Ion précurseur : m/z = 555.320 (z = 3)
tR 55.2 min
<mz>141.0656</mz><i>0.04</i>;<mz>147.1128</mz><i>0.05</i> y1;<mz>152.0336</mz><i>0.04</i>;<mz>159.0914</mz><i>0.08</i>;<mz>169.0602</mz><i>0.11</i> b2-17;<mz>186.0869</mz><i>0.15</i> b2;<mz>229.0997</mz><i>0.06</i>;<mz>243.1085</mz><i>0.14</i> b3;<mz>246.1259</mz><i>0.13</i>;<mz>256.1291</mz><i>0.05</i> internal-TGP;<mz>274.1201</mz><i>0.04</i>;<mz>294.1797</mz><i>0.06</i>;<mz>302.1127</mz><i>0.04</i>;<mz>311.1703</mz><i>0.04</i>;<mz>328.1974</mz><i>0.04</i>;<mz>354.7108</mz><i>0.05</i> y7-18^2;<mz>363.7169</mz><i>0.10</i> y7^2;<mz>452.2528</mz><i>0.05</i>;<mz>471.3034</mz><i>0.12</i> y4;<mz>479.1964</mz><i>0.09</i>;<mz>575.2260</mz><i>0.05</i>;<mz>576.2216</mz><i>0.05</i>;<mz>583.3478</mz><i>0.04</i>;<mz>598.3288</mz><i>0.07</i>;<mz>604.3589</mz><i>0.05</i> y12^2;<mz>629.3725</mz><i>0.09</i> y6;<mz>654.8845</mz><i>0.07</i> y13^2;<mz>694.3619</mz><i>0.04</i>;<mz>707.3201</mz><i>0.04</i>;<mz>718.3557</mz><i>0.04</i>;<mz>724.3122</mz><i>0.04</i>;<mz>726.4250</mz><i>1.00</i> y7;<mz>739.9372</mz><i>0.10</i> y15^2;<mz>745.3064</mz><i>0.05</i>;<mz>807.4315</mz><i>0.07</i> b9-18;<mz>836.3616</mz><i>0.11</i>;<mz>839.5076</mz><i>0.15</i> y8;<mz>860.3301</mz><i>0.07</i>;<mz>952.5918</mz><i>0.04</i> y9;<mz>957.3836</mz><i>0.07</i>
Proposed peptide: GQGLTGPTLLPGTPARK - 99%
Modified residues: none
Elemental formula: C73H126N22O22
Intensity explained: 63%
Cleavages seen: 10 of 16
Source protein: Peroxisomal bifunctional enzyme (EHHADH, Q08426)
Protein positions: 536-552
Taxon: Homo sapiens
Order taken from the database: G1-Q2, G6-T8, G12-T13, P14-R16

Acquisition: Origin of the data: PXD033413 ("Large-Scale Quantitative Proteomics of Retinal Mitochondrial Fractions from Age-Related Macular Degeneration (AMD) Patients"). This sample is of Homo sapiens origin. Experimental condition: material: retinal pigment epithelium, organelle-enriched fraction; clinical group: early AMD (Minnesota Grading System stage 2). The digesting enzyme was trypsin. Acquired on Orbitrap Fusion Lumos.